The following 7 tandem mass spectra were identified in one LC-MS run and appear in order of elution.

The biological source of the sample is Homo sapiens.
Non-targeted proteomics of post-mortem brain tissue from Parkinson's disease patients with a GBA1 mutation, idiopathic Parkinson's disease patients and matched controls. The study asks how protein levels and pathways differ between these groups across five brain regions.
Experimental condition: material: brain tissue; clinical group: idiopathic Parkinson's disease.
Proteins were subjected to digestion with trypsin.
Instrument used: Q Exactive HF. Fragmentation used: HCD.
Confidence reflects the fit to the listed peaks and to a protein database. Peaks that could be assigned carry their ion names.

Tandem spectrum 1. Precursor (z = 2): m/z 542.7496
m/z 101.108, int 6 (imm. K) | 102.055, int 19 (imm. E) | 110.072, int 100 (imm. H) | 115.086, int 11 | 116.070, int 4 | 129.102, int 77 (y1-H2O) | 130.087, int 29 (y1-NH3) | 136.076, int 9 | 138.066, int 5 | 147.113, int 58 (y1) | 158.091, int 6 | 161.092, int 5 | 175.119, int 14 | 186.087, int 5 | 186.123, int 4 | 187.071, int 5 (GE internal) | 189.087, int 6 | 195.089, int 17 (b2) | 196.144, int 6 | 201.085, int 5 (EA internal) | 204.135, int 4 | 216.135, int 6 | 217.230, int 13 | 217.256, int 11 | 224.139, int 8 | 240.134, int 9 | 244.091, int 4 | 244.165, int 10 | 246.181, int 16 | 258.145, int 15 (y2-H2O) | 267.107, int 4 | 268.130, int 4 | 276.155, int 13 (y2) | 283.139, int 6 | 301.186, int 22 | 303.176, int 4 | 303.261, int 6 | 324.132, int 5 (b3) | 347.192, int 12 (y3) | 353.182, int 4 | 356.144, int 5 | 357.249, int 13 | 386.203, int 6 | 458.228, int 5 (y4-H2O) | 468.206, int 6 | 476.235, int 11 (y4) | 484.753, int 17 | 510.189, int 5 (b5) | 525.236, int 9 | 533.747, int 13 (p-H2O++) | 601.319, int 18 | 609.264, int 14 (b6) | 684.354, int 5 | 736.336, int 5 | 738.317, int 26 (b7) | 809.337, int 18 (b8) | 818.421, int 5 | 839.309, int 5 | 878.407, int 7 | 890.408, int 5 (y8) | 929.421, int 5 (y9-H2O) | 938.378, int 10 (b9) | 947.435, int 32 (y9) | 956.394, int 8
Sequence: HGEEGVEAEK
Posterior probability: 0.99
Mods: none
Calculated mass: 1083.4833 Da
Bond coverage: 8 of 9
Neutral mass: 1083.485 Da

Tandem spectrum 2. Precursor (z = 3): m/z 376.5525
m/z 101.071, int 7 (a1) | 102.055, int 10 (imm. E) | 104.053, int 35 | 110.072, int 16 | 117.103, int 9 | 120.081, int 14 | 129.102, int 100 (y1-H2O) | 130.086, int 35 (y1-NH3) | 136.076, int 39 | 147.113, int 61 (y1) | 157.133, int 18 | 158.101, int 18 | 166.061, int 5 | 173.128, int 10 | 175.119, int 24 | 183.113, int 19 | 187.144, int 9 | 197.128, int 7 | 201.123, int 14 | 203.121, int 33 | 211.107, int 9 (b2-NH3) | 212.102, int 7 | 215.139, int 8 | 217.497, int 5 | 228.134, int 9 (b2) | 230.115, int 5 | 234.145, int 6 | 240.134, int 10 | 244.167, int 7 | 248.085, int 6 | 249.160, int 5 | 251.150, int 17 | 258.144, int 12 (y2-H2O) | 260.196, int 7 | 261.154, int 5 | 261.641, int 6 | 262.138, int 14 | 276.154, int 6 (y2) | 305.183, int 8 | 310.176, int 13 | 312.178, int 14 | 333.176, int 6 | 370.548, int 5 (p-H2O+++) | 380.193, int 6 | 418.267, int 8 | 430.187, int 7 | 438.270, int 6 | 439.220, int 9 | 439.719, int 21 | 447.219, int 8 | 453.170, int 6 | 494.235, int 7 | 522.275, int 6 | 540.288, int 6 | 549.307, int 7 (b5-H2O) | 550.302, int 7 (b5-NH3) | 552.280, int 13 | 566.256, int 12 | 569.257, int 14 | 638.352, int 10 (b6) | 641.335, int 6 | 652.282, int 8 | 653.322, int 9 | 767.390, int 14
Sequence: QVKPNATLEK
Posterior probability: 0.90
Mods: none
Calculated mass: 1126.6346 Da
Bond coverage: 4 of 9
Neutral mass: 1126.636 Da

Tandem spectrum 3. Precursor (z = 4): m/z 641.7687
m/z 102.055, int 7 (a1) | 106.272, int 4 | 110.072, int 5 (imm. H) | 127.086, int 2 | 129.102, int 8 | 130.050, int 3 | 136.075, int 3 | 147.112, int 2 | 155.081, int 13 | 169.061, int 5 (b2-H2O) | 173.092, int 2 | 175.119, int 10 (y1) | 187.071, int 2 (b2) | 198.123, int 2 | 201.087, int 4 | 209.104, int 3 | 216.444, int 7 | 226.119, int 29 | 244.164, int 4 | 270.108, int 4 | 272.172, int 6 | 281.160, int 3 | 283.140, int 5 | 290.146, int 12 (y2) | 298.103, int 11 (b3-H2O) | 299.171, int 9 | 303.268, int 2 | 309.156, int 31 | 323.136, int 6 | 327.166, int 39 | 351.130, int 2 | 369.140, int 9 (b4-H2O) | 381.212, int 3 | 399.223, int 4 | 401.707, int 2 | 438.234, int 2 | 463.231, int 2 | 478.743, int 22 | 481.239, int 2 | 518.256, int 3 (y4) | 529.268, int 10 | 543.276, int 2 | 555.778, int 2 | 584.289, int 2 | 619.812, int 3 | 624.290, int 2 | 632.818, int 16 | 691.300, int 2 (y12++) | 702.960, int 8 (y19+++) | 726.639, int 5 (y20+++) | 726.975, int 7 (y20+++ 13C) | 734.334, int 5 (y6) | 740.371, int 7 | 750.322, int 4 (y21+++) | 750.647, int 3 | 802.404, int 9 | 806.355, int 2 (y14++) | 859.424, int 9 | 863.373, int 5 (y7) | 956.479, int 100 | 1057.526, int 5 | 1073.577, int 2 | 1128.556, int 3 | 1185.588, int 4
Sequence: EGEAAGGDHETESTSDKETDIDDR
Posterior probability: 0.90
Mods: none
Calculated mass: 2563.0430 Da
Bond coverage: 11 of 23
Neutral mass: 2563.046 Da

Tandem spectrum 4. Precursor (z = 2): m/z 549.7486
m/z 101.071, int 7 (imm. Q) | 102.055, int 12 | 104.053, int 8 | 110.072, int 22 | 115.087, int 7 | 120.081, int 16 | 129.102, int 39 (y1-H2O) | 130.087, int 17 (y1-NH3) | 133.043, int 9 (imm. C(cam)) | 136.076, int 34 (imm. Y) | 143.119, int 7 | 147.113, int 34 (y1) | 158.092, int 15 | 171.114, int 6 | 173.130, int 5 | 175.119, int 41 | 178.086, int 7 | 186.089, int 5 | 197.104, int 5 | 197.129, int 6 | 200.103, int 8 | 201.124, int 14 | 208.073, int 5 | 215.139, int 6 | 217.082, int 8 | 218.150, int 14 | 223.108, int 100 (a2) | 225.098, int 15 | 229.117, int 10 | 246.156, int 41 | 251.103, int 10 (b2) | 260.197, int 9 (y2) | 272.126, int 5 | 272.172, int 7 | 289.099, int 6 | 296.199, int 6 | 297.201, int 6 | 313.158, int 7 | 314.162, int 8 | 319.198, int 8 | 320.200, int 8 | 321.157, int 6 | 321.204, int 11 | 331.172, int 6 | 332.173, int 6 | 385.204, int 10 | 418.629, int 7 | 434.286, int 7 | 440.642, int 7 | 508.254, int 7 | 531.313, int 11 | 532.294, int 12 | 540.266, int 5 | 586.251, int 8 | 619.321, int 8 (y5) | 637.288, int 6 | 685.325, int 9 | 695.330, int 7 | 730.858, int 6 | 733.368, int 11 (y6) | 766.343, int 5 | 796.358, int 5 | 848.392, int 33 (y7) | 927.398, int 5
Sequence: SYDNAC[Carbamidomethyl]QIK
Posterior probability: 0.99
Mods: carbamidomethylation on C6
Calculated mass: 1097.4812 Da
Bond coverage: 5 of 8
Neutral mass: 1097.483 Da

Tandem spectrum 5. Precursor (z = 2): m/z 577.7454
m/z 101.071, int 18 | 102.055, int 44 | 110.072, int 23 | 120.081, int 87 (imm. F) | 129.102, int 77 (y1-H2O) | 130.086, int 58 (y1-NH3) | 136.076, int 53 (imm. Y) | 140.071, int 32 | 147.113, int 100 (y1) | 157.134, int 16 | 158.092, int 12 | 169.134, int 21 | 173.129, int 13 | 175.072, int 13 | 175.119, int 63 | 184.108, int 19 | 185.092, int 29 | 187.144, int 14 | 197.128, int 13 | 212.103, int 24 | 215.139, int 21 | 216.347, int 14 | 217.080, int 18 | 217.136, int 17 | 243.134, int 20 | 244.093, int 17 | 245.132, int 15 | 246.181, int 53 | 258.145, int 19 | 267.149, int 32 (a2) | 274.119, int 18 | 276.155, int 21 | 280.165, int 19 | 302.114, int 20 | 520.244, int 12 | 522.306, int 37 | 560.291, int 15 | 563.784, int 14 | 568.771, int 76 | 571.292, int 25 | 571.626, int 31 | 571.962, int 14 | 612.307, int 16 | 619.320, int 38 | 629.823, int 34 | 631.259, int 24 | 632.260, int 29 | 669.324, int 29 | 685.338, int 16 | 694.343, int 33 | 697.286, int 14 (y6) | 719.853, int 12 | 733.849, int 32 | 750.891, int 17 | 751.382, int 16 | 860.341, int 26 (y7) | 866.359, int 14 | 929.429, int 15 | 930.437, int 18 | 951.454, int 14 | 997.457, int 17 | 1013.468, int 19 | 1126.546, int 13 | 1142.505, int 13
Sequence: FFYC[Carbamidomethyl]TDSSK
Posterior probability: 0.90
Mods: carbamidomethylation on C4
Calculated mass: 1153.4750 Da
Bond coverage: 3 of 8
Neutral mass: 1153.476 Da

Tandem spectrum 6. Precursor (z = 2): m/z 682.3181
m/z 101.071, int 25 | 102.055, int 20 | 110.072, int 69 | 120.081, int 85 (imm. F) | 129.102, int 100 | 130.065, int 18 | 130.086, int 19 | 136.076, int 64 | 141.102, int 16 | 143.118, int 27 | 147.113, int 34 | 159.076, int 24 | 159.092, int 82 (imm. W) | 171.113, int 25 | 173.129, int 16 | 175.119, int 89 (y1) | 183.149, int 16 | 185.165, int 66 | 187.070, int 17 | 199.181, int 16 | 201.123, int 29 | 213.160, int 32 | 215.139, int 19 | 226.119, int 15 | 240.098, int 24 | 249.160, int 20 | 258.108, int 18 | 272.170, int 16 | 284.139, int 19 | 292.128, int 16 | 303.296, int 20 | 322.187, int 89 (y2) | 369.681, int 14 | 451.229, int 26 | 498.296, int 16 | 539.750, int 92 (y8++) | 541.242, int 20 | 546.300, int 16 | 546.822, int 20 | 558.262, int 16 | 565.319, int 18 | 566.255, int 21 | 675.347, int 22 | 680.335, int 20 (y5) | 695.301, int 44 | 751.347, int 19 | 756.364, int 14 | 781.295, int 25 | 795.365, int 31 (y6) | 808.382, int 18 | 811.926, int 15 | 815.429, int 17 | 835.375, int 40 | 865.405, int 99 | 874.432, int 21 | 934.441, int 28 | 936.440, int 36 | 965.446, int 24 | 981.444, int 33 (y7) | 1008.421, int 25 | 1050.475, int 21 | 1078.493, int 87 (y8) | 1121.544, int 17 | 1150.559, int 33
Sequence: GDIPWDDKDFR
Posterior probability: 0.98
Mods: none
Calculated mass: 1362.6204 Da
Bond coverage: 6 of 10
Neutral mass: 1362.622 Da

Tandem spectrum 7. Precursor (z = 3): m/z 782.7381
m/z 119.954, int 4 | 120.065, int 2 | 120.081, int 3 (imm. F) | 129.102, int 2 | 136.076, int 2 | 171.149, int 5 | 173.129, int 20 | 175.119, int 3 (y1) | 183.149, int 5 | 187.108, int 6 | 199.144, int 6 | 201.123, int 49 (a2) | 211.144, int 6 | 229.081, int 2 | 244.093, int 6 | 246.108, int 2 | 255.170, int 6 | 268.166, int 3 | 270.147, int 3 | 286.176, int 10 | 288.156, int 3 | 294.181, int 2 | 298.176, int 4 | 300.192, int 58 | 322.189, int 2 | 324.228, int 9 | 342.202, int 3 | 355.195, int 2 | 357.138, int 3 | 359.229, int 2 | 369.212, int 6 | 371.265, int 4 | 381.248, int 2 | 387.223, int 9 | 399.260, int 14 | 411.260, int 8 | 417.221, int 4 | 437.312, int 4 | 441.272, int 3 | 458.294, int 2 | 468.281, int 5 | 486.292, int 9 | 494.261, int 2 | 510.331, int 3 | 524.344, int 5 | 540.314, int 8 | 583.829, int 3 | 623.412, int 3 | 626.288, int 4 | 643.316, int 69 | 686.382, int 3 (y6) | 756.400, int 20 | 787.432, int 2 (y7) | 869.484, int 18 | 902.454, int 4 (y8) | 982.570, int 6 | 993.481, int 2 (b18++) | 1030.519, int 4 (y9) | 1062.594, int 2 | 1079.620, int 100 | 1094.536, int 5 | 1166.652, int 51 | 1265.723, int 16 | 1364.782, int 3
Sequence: DLFNKLEAQSAVQDTPDIVSR
Posterior probability: 0.90
Mods: none
Calculated mass: 2345.1863 Da
Bond coverage: 6 of 20
Neutral mass: 2345.192 Da
Further peaks fit a co-eluting peptide: SIVVSPILIPENQR/2 at m/z 782.96, with b3 300.192, b4 399.260, y3 417.221, b5 486.292, y5 643.316, y6 756.400, y7 869.484, y8 982.570, y9 1079.620, y10 1166.652, y11 1265.723, y12 1364.782